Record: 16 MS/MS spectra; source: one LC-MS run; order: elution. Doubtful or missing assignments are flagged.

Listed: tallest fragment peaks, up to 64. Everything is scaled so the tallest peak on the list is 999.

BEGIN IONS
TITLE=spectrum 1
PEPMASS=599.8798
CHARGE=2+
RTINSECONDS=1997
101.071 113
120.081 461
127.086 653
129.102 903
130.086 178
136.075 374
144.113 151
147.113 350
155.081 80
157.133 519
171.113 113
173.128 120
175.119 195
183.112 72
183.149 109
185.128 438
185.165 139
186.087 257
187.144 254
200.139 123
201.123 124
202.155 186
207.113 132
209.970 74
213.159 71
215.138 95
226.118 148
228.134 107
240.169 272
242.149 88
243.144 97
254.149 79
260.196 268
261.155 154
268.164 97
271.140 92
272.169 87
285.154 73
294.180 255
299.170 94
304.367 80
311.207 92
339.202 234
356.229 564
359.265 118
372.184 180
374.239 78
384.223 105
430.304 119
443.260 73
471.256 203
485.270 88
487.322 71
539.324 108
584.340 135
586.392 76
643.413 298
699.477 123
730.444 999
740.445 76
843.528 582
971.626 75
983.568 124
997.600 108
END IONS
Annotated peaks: {"y1 +K": 147.113, "y2 +I": 260.196, "y3 +V": 359.265, "y4 +A": 430.304, "y6 +GV": 586.392, "y7 +G": 643.413, "y8 +S": 730.444, "y9 +L": 843.528, "b2 +LA": 185.128, "b3 +K[Carbamyl]": 356.229, "y1-18": 129.102, "y1-17": 130.086, "y10-17": 997.600, "b3-17": 339.202, "a2": 157.133, "int GVA": 228.134, "int GGVA": 285.154, "int AK[Carbamyl]LS": 443.260}
Leading candidate: LAK[Carbamyl]LSGGVAVIK, likely, 75% / [Carbamyl]-LAKLSGGVAVIK, unlikely, 15%
Neutral mass: 1197.745 Da

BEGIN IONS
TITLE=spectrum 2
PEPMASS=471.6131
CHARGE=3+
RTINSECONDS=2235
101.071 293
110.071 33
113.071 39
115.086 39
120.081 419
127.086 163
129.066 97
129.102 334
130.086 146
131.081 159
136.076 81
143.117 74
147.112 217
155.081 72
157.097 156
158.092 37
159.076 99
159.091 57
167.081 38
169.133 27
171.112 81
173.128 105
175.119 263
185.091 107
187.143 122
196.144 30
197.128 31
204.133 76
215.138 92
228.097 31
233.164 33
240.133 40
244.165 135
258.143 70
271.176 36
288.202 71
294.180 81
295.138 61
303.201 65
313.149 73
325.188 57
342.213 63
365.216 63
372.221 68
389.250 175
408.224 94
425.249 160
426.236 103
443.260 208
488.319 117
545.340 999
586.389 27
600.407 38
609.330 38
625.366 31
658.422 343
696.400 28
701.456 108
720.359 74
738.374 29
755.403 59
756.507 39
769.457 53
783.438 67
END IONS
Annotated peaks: {"y1 +R": 175.119, "y2 +L": 288.202, "y3 +T": 389.250, "y4 +V": 488.319, "y5 +G": 545.340, "y6 +I": 658.422, "b3 +[Carbamyl]-KGL": 342.213, "b4 +T": 443.260, "b7 +PSQ": 755.403, "y1-17": 158.092, "y2-17": 271.176, "y3-17": 372.221, "y7-17": 769.457, "b3-17": 325.188, "b4-18": 425.249, "b4-17": 426.236, "b6-18": 609.330, "b7-17": 738.374, "int GVT-18": 240.133, "int GVT": 258.143, "int PSQ-18": 295.138, "int PSQ": 313.149, "immonium Q": 101.071}
Leading candidate: [Carbamyl]-KGLTPSQIGVTLR, likely, 80%
Neutral mass: 1411.817 Da

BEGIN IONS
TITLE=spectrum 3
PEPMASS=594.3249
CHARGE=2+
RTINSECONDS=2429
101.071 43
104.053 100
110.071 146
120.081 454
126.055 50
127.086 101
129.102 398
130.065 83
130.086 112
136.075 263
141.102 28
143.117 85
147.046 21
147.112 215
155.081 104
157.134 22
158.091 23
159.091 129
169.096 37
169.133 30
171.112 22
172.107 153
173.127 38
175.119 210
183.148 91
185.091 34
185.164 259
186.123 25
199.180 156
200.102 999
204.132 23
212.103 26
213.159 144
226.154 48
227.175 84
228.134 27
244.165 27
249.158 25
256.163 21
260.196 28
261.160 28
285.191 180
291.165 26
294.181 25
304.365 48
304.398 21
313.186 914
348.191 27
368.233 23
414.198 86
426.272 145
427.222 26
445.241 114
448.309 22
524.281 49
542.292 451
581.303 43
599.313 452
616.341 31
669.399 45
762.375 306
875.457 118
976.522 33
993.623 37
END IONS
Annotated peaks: {"y1 +K": 147.112, "y2 +G": 204.132, "y3 +S": 291.165, "y4 +G": 348.191, "y5 +P": 445.241, "y6 +P": 542.292, "y7 +G": 599.313, "y8 +Y": 762.375, "y9 +L": 875.457, "b2 +[Carbamyl]-GV": 200.102, "b3 +L": 313.186, "b4 +L": 426.272, "y1-18": 129.102, "y1-17": 130.086, "y2-18": 186.123, "y6-18": 524.281, "y7-18": 581.303, "a2": 172.107, "a3": 285.191, "int GP-28": 127.086, "int GP": 155.081, "int VL-28": 185.164, "int LL-28": 199.180, "int VL": 213.159, "int LL": 227.175, "immonium Y": 136.075}
Leading candidate: [Carbamyl]-GVLLYGPPGSGK, probable, 90%
Precursor error: +0.5 ppm
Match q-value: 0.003
Neutral mass: 1186.635 Da

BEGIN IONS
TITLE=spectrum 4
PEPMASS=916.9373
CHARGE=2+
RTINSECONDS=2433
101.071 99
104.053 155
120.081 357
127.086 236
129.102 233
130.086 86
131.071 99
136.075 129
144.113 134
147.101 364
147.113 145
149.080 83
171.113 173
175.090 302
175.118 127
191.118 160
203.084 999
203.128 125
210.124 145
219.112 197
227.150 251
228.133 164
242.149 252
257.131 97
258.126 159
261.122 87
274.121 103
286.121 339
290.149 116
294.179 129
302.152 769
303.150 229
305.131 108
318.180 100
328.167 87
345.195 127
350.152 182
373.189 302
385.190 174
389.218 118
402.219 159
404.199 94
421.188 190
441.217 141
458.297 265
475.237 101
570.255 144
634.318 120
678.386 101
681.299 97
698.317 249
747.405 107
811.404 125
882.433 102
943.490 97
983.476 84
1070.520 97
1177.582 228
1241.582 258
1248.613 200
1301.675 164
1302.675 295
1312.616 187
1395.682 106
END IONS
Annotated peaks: {"y1 +K": 147.113, "y2 +F": 294.179, "y3 +M[Oxidation]": 441.217, "y4 +E": 570.255, "y5 +Q": 698.317, "y6 +I": 811.404, "y7 +A": 882.433, "y8 +T": 983.476, "y9 +S": 1070.520, "y11 +GN": 1241.582, "y12 +A": 1312.616, "b2 +MA": 203.084, "b3 +V": 302.152, "b4 +A": 373.189, "y1-18": 129.102, "y1-17": 130.086, "y5-64": 634.318, "y5-17": 681.299, "y6-64": 747.405, "y11-64": 1177.582, "y12-64": 1248.613, "y13-64": 1395.682, "a2": 175.090, "a4": 345.195, "int AVA": 242.149, "int AFA": 290.149, "int VAF": 318.180, "int AVAF": 389.218, "immonium Q": 101.071, "immonium M": 104.053, "immonium F": 120.081}
Leading candidate: MAVAFAGNSTAIQEM[Oxidation]FK selected as M+1, confident, 99%
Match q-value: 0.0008
Neutral mass: 1831.860 Da (M+1 peak)

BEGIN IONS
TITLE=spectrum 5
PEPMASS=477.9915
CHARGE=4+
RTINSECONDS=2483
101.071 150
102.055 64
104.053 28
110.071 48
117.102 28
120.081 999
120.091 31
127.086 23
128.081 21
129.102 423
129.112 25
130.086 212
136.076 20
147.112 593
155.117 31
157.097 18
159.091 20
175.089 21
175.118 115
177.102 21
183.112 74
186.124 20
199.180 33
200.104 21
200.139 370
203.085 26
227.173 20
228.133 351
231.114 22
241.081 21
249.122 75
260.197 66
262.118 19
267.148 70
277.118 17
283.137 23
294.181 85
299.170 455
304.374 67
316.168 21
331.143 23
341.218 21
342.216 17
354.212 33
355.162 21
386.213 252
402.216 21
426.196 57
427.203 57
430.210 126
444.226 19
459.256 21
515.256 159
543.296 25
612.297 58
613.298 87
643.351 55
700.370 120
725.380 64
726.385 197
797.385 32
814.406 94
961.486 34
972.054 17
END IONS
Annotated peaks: {"y1 +R": 175.118, "y3 +PN": 386.213, "y4 +E": 515.256, "y5 +K": 643.351, "y6 +G": 700.370, "y7 +N": 814.406, "y8 +F": 961.486, "b2 +VQ": 228.133, "b3 +A": 299.170, "b4 +M": 430.210, "b5 +I": 543.296, "y4-18(2+)": 249.122, "y7-17": 797.385, "a2": 200.139, "a4": 402.216, "int AM-28": 175.089, "int GK": 186.124, "int QA": 200.104, "int AM": 203.085, "int FN": 262.118, "int EF": 277.118, "int AMI": 316.168, "int QAM": 331.143, "int QAMI": 444.226, "immonium Q": 101.071, "immonium E": 102.055, "immonium M": 104.053, "immonium F": 120.081, "immonium R": 129.112}
Leading candidate: VQAMIQEFFNGKEPNR selected as M+1, confident, 99%
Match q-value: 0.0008
Neutral mass: 1907.937 Da (M+1 peak)

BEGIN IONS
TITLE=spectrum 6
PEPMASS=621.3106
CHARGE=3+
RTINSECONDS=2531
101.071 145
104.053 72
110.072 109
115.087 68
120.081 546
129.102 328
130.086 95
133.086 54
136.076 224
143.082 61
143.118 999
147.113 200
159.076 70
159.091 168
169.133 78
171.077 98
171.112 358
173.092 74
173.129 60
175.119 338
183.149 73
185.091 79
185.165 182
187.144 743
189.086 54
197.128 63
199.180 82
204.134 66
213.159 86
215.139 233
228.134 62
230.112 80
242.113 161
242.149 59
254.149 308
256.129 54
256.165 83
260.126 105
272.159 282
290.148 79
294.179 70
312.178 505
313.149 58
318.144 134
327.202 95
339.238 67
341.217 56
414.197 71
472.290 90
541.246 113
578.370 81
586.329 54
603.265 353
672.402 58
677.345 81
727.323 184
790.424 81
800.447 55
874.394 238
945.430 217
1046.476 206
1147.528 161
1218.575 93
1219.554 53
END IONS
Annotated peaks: {"y1 +R": 175.119, "y2 +H": 312.178, "y4 +NN[Deamidated]": 541.246, "y5 +W": 727.323, "y6 +F": 874.394, "y7 +A": 945.430, "y8 +T": 1046.476, "y9 +T": 1147.528, "y10 +A": 1218.575, "b2 +GI": 171.112, "b3 +T": 272.159, "b3-18": 254.149, "a2": 143.118, "int AA-28": 115.087, "int AA": 143.082, "int SA": 159.076, "int TS-18": 171.077, "int AT": 173.092, "int IT-28": 187.144, "int TS": 189.086, "int IT-18": 197.128, "int IT": 215.139, "int SAA": 230.112, "int TSA-18": 242.113, "int TSA": 260.126, "immonium H": 110.072, "immonium F": 120.081, "immonium W": 159.091}
Leading candidate: GITITSAATTAFWNN[Deamidated]HR, probable, 85% / GITITSAATTAFWN[Deamidated]NHR, unlikely, 10%
Precursor error: -1.0 ppm
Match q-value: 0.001
Neutral mass: 1860.910 Da

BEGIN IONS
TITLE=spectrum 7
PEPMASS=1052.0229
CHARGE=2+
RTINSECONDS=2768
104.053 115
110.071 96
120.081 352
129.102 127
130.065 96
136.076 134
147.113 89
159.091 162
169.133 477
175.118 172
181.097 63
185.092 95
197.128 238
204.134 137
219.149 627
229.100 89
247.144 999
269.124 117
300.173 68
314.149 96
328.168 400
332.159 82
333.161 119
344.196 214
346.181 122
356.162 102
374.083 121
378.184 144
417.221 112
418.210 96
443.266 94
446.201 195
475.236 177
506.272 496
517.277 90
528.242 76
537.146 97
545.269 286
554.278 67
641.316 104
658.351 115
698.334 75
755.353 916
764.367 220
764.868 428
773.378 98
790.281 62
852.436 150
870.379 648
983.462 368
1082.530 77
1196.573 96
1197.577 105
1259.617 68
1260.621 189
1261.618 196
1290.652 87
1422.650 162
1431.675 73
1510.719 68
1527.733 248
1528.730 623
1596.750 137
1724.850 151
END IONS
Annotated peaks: {"y1 +R": 175.118, "y3 +GN": 346.181, "y4 +A": 417.221, "y5 +H": 554.278, "y6 +S": 641.316, "y7 +G": 698.334, "y8 +G": 755.353, "y9 +N[Deamidated]": 870.379, "y10 +I": 983.462, "y11 +V": 1082.530, "y12 +N": 1196.573, "y15 +PSF": 1527.733, "y15(2+)": 764.367, "b2 +FV": 247.144, "b3 +M": 378.184, "b4 +P": 475.236, "a2": 219.149, "int PV-28": 169.133, "int PS": 185.092, "int PV": 197.128, "int MP": 229.100, "int PSF-18": 314.149, "int VMP": 328.168, "int PSF": 332.159, "int PSFN": 446.201, "int PSFNV": 545.269, "int PSFNVI": 658.351, "immonium M": 104.053, "immonium H": 110.071, "immonium F": 120.081, "y15(2+) isotope": 764.868, "y12 isotope": 1197.577, "y15 isotope": 1528.730}
Leading candidate: FVMPVPSFNVIN[Deamidated]GGSHAGNR selected as M+2, probable, 90%
Neutral mass: 2102.031 Da (M+2 peak)

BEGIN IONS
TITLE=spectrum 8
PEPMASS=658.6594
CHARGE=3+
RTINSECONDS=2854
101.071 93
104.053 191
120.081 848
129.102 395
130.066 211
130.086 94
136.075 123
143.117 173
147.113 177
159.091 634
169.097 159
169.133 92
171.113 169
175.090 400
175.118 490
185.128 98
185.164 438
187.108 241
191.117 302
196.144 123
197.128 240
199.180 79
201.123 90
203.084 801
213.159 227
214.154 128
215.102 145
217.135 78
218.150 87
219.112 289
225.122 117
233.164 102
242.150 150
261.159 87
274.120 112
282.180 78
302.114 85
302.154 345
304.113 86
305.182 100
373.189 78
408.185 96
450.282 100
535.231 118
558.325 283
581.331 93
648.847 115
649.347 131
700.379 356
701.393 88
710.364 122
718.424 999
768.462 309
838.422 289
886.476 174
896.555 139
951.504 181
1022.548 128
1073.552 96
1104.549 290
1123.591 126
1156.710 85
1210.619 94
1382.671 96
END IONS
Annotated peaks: {"y1 +R": 175.118, "y3 +FK": 450.282, "y5 +EM": 710.364, "y6 +Q": 838.422, "y7 +I": 951.504, "y8 +A": 1022.548, "y9 +T": 1123.591, "y10 +S": 1210.619, "y12 +GN[Deamidated]": 1382.671, "b2 +MA": 203.084, "b3 +V": 302.154, "b4 +A": 373.189, "a2": 175.090, "int AVA": 242.150, "int N[Deamidated]ST": 304.113, "immonium Q": 101.071, "immonium M": 104.053, "immonium F": 120.081}
Leading candidate: MAVAFAGN[Deamidated]STAIQEMFKR selected as M+1, probable, 90%
Neutral mass: 1972.956 Da (M+1 peak)

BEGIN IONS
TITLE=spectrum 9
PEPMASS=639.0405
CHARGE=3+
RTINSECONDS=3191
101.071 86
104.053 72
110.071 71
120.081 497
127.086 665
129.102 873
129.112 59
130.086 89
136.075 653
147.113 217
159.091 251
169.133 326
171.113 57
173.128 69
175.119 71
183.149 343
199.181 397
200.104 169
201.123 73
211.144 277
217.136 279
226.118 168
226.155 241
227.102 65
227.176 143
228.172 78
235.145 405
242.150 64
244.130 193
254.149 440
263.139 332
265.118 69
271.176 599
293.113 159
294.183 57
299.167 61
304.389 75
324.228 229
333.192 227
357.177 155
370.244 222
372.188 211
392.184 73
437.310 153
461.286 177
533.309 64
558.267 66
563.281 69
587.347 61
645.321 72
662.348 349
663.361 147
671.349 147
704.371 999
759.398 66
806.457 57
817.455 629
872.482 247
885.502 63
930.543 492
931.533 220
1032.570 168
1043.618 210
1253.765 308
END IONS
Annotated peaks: {"y1 +K": 147.113, "y2 +W": 333.192, "y3 +K": 461.286, "y6 +GAD": 704.371, "y7 +L": 817.455, "y8 +L": 930.543, "y9 +L": 1043.618, "y11 +PL": 1253.765, "b2 +[Carbamyl]-VK": 271.176, "b3 +V": 370.244, "b4 +Y": 533.309, "b5 +E": 662.348, "b6 +P": 759.398, "b7 +L": 872.482, "y1-18": 129.102, "y1-17": 130.086, "b2-17": 254.149, "b2-18(2+)": 127.086, "b5-17": 645.321, "int LG": 171.113, "int PL-28": 183.149, "int LL-28": 199.181, "int PL": 211.144, "int EP": 227.102, "int LL": 227.176, "int KV": 228.172, "int VY-28": 235.145, "int LGA": 242.150, "int DK": 244.130, "int VY": 263.139, "int YE-28": 265.118, "int YE": 293.113, "int PLL": 324.228, "int LGAD": 357.177, "int GADK": 372.188, "int VYE": 392.184, "int PLLL": 437.310, "immonium Y": 136.075, "immonium W": 159.091}
Leading candidate: [Carbamyl]-VKVYEPLLLLGADKWK, probable, 85%
Precursor error: +0.9 ppm
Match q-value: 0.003
Neutral mass: 1914.100 Da

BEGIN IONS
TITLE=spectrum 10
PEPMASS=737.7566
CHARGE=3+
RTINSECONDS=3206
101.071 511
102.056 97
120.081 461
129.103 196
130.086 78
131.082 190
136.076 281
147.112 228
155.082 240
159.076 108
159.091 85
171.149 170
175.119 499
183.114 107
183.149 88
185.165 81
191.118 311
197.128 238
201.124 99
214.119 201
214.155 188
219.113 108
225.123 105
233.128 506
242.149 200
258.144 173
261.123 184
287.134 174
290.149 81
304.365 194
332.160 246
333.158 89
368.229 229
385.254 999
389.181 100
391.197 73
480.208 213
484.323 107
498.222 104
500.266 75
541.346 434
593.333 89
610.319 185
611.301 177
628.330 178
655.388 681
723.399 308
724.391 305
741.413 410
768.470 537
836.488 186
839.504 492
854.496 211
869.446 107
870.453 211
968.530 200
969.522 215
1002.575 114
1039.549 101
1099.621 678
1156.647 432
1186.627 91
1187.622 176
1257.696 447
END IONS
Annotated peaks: {"y1 +R": 175.119, "y3 +PL": 385.254, "y4 +V": 484.323, "y5 +G": 541.346, "y6 +N": 655.388, "y7 +I": 768.470, "y8 +A": 839.504, "y9 +Y": 1002.575, "y10 +P": 1099.621, "y11 +G": 1156.647, "y12 +T": 1257.696, "b2 +QL": 242.149, "b6": 628.330, "b7 +L": 741.413, "b8 +L": 854.496, "y3-17": 368.229, "b2-17": 225.123, "b5-17": 498.222, "b6-18": 610.319, "b6-17": 611.301, "b7-18": 723.399, "b7-17": 724.391, "b8-18": 836.488, "a1": 101.071, "a2": 214.155, "int TG-28": 131.082, "int GP": 155.082, "int TG": 159.076, "int VT-18": 183.114, "int VP": 197.128, "int VT": 201.124, "int PY-28": 233.128, "int SGL": 258.144, "int PY": 261.123, "int PYA": 332.160, "int GPYA": 389.181, "immonium E": 102.056, "immonium Y": 136.076}
Leading candidate: QLESGLLLVTGPYAINGVPLR selected as M+1, confident, 99%
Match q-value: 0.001
Neutral mass: 2210.248 Da (M+1 peak)

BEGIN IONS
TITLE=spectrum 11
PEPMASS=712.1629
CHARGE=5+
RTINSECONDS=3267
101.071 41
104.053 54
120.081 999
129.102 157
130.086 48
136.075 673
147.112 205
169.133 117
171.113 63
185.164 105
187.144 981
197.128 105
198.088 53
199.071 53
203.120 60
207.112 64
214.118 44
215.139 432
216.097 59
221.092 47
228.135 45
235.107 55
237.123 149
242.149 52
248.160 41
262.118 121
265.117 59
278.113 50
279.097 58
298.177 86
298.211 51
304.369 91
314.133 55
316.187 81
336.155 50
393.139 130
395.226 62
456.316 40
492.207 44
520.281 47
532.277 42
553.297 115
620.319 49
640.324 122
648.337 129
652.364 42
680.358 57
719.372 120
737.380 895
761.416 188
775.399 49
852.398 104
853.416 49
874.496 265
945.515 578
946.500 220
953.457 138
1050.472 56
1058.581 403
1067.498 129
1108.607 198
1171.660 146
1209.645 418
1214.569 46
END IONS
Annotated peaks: {"y1 +K": 147.112, "y2 +T": 248.160, "y3 +F": 395.226, "y5 +GT": 553.297, "y6 +S": 640.324, "y7 +P": 737.380, "y8 +D": 852.398, "y9 +T": 953.457, "y10 +N": 1067.498, "y11 +F": 1214.569, "b7": 775.399, "b10 +VAL": 1058.581, "b11 +L": 1171.660, "y1-18": 129.102, "y1-17": 130.086, "y7-18": 719.372, "y10-17": 1050.472, "a2": 203.120, "int PV-28": 169.133, "int VA": 171.113, "int PV": 197.128, "int NT-18": 198.088, "int VGG": 214.118, "int NT": 216.097, "int GY": 221.092, "int GVA": 228.135, "int FN": 262.118, "int GGY": 278.113, "int YD": 279.097, "int ALL": 298.211, "int DPT": 314.133, "int GGYD": 393.139, "immonium M": 104.053, "immonium F": 120.081, "immonium Y": 136.075}
Leading candidate: VMSRPFGVALLVGGYDPTDGPVLFNTDPSGTFTK selected as M+1, probable, 90%
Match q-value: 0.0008
Neutral mass: 3555.778 Da (M+1 peak)

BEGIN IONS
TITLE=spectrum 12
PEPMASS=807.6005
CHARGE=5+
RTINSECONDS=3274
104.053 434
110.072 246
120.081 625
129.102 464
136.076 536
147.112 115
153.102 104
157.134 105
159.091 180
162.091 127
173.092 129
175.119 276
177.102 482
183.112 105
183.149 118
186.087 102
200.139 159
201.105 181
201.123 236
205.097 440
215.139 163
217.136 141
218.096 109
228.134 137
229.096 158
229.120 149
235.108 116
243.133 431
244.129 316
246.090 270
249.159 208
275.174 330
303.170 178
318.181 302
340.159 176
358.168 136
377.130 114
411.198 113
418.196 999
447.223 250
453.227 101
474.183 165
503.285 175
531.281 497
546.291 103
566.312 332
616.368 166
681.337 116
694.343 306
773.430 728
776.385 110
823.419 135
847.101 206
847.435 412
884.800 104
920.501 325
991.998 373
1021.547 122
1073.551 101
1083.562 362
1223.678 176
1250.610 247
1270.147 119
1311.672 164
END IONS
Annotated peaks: {"y1 +R": 175.119, "y3 +FM": 453.227, "y4 +L": 566.312, "y5 +D": 681.337, "y8 +LNL": 1021.547, "y10 +ND": 1250.610, "y11(2+) +H": 694.343, "y16(2+)": 991.998, "y22(3+)": 823.419, "y23(2+) +A": 1270.147, "y23(3+)": 847.101, "y24(3+) +I": 884.800, "b2 +GF": 205.097, "b3 +L": 318.181, "b4 +E": 447.223, "b5 +V": 546.291, "b7 +ET": 776.385, "a2": 177.102, "int AGG": 186.087, "int ATA": 244.129, "int MMN": 377.130, "int PMMN": 474.183, "immonium M": 104.053, "immonium H": 110.072, "immonium F": 120.081, "y23(3+) isotope": 847.435}
Leading candidate: GFLEVETPMMNMIAGGATAKPFITHHNDLNLDLFMR selected as M+2, probable, 85%
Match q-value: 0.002
Neutral mass: 4032.966 Da (M+2 peak)

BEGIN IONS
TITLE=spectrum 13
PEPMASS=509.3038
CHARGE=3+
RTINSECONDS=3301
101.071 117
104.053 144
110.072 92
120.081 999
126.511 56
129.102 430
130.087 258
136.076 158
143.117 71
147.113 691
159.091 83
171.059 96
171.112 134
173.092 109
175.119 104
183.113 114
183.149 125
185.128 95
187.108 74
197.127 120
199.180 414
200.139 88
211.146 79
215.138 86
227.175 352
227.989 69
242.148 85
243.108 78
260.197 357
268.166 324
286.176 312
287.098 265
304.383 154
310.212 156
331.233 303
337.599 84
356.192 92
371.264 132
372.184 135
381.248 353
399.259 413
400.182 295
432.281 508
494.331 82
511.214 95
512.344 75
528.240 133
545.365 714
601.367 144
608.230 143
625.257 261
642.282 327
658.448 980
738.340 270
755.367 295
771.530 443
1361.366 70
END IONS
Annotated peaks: {"y1 +K": 147.113, "y2 +I": 260.197, "y3 +A": 331.233, "y4 +T": 432.281, "y5 +L": 545.365, "y6 +I": 658.448, "y7 +L": 771.530, "b3 +N[Deamidated]GN": 287.098, "b4 +L": 400.182, "b5 +Q": 528.240, "b6 +N": 642.282, "b7 +L": 755.367, "y1-18": 129.102, "y1-17": 130.087, "b5-17": 511.214, "b6-17": 625.257, "b7-17": 738.340, "a4": 372.184, "int TA": 173.092, "int AI": 185.128, "int LT-18": 197.127, "int LL-28": 199.180, "int LT": 215.138, "int LL": 227.175, "int LQ": 242.148, "int QN": 243.108, "int LTA-18": 268.166, "int LTA": 286.176, "int NLQ": 356.192, "int ILTA": 399.259, "immonium Q": 101.071}
Leading candidate: N[Deamidated]GNLQNLLILTAIK, likely, 80% / NGN[Deamidated]LQNLLILTAIK, unlikely, 15%
Neutral mass: 1524.890 Da

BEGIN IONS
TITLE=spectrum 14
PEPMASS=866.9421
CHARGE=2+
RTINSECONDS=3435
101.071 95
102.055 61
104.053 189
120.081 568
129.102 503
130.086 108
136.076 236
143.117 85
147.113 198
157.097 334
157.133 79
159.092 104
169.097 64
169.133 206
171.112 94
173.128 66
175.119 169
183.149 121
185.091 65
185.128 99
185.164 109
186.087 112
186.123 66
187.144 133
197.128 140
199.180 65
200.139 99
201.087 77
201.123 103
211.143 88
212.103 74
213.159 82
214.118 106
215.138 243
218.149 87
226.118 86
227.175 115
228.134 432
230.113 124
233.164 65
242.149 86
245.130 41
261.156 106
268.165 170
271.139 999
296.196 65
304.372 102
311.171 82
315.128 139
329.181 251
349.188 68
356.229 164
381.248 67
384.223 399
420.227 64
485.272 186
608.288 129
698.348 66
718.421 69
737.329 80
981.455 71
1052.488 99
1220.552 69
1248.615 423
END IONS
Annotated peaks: {"y1 +K": 147.113, "y2 +A": 218.149, "y3 +M": 349.188, "y4 +A": 420.227, "y6 +GM": 608.288, "y7 +E": 737.329, "y9 +LM": 981.455, "y10 +A": 1052.488, "y12 +PV": 1248.615, "b1 +[Carbamyl]-I": 157.097, "b2 +N": 271.139, "b3 +L": 384.223, "b4 +T": 485.272, "y1-17": 130.086, "y2-18": 200.139, "y2-17": 201.123, "a1": 129.102, "a3": 356.229, "int VA-28": 143.117, "int AL-28": 157.133, "int PV-28": 169.133, "int VA": 171.112, "int AL": 185.128, "int LT-28": 187.144, "int PV": 197.128, "int LT": 215.138, "int NL": 228.134, "int LM": 245.130, "int PVA": 268.165, "int NLT-18": 311.171, "int NLT": 329.181, "int PVAL": 381.248, "immonium E": 102.055, "immonium M": 104.053}
Leading candidate: [Carbamyl]-INLTPVALMEGMAMAK, probable, 90%
Precursor error: -1.5 ppm
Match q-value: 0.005
Neutral mass: 1731.870 Da

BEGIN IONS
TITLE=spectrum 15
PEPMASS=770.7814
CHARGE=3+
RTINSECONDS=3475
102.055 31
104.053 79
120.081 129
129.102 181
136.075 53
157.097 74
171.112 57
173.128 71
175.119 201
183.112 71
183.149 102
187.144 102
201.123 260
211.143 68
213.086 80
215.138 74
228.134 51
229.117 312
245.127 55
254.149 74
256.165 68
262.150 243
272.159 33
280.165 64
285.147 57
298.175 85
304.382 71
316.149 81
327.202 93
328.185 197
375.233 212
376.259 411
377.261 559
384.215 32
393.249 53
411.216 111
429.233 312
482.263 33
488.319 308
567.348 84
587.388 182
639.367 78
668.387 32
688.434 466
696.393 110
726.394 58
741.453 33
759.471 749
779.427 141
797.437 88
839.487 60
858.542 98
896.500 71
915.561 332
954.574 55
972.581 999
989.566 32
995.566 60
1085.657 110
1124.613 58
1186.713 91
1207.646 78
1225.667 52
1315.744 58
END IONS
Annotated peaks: {"y1 +R": 175.119, "y2 +S": 262.150, "y3 +I": 375.233, "y4 +L": 488.319, "y5 +V": 587.388, "y6 +T": 688.434, "y7 +A": 759.471, "y8 +V": 858.542, "y9 +G": 915.561, "y10 +G": 972.581, "y11 +L": 1085.657, "y12 +T": 1186.713, "y13 +E": 1315.744, "b2 +LD": 229.117, "b3 +V": 328.185, "b4 +T": 429.233, "b6 +PL": 639.367, "b7 +S": 726.394, "b8 +L": 839.487, "b9 +G": 896.500, "b10 +V": 995.566, "b11 +E": 1124.613, "b12 +T": 1225.667, "y2-17": 245.127, "y7-18": 741.453, "y10-18": 954.574, "b4-18": 411.216, "b12-18": 1207.646, "a2": 201.123, "int GV-28": 129.102, "int GV": 157.097, "int LG": 171.112, "int PL-28": 183.149, "int TL-28": 187.144, "int PL": 211.143, "int TL": 215.138, "int LGG": 228.134, "int TLG-18": 254.149, "int TLG": 272.159, "int VTP-18": 280.165, "int VTP": 298.175, "int DVT": 316.149, "int LGGV": 327.202, "int PLSLGV": 567.348, "immonium E": 102.055}
Leading candidate: LDVTPLSLGVETLGGVATVLISR, confident, 99%
Precursor error: +0.8 ppm
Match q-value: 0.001
Neutral mass: 2309.322 Da

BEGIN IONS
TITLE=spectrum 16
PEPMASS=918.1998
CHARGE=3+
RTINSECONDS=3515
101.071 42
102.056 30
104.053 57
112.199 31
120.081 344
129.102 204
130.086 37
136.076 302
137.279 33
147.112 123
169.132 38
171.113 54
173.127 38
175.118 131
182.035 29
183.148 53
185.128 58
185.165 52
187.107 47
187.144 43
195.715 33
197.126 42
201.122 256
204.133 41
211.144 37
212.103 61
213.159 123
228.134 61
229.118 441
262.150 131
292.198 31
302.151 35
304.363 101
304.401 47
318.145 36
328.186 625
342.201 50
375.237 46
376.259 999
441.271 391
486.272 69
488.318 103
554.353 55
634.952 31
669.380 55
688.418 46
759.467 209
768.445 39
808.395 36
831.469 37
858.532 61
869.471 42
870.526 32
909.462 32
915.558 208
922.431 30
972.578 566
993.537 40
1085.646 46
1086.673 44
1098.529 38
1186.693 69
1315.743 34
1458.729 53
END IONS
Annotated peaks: {"y1 +R": 175.118, "y2 +S": 262.150, "y3 +I": 375.237, "y4 +L": 488.318, "y7 +ATV": 759.467, "y8 +V": 858.532, "y9 +G": 915.558, "y10 +G": 972.578, "y11 +L": 1085.646, "y12 +T": 1186.693, "y13 +E": 1315.743, "b2 +DI": 229.118, "b3 +V": 328.186, "b4 +L": 441.271, "b5 +L": 554.353, "b6 +D": 669.380, "b7 +V": 768.445, "a2": 201.122, "int LG": 171.113, "int PL-28": 183.148, "int IV-28": 185.165, "int PL": 211.144, "int IV": 213.159, "int LGG": 228.134, "int LLD": 342.201, "immonium E": 102.056}
Leading candidate: DIVLLDVTPLSLGVETLGGVATVLISR selected as M+2, confident, 99%
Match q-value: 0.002
Neutral mass: 2751.578 Da (M+2 peak)

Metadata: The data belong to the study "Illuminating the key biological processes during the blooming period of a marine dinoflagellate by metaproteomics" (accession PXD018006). Sampled organism(s): Prorocentrum donghaiense. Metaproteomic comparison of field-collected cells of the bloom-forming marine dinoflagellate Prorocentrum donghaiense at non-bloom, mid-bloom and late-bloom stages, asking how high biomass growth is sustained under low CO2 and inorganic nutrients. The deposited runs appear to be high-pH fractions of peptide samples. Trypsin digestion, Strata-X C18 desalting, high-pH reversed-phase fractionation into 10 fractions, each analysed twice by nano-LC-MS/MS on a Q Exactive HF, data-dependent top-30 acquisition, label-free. Sample conditions: material: cells (field phytoplankton); setting: coastal sea, dinoflagellate bloom area; extract: tryptic peptides, high-pH reversed-phase fraction. Peptides were produced with trypsin as the protease. For these measurements the instrument was Q Exactive HF and fragmentation was done by HCD.